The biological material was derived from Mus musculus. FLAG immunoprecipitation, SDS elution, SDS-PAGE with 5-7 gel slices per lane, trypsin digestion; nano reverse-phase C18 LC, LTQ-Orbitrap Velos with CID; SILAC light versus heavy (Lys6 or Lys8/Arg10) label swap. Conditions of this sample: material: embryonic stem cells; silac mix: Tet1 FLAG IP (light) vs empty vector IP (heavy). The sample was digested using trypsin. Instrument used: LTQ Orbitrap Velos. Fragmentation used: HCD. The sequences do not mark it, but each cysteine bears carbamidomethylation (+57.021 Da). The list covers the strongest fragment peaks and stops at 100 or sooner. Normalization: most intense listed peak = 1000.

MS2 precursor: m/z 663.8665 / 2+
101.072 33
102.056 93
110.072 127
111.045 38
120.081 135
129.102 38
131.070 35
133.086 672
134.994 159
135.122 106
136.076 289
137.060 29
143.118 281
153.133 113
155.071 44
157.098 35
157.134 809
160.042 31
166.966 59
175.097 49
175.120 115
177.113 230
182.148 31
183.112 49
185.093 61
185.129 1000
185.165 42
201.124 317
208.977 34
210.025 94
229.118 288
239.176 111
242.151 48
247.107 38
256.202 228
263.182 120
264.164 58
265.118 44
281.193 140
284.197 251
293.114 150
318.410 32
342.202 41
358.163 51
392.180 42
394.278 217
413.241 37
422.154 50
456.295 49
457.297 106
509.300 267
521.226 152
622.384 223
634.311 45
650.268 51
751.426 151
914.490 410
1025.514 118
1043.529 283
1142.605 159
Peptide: ALVEYEIDLQK(+6.02)
Match probability: 99%
Molecular formula: C54[13C]6H97N13O20
Mass error: +0.8 ppm
Bonds covered: 9 of 10
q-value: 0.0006
Source protein: Poly [ADP-ribose] polymerase 1 (Parp1, P11103)
Protein positions: 684-694
Order not fixed by the main ion series: A1-L2
Peak labels: imm(Q) at 101.072, imm(E) at 102.056, y1-H2O at 135.122, imm(Y) at 136.076, y1 at 153.133, a2 at 157.134, b2 at 185.129, int VE-CO at 201.124, int VE at 229.118, int LQ at 242.151, a3 at 256.202, y2-H2O at 263.182, y2-NH3 at 264.164, int EY-CO at 265.118, y2 at 281.193, b3 at 284.197, int EY at 293.114, int LVE at 342.202, int EID at 358.163, int VEY at 392.180, y3 at 394.278, b4 at 413.241, int EYE at 422.154, y4 at 509.300, int VEYE at 521.226, y5 at 622.384, y6 at 751.426, y7 at 914.490, y8-H2O at 1025.514, y8 at 1043.529, y9 at 1142.605